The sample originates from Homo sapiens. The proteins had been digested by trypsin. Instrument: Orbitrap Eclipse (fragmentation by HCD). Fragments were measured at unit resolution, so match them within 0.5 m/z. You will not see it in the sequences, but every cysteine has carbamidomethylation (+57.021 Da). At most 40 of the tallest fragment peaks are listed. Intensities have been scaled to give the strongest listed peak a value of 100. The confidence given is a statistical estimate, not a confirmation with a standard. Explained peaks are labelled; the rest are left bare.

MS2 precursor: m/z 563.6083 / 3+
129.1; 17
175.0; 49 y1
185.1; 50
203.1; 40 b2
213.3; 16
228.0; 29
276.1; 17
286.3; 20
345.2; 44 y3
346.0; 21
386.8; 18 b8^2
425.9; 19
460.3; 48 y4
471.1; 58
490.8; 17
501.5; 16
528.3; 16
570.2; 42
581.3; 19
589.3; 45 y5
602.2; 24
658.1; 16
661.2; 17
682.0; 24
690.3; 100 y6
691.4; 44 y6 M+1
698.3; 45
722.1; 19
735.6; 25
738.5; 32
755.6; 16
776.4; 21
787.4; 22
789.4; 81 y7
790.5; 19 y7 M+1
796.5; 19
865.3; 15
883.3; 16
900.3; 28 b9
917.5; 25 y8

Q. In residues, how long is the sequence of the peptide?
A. A total of 16 residues.

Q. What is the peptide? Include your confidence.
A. TTPNSGDVQVTEDAVR
Match confidence: confident, 99%

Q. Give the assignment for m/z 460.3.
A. The peak at m/z 460.3 is assigned to y4, which represents the last 4 residues (DAVR), charge 1+.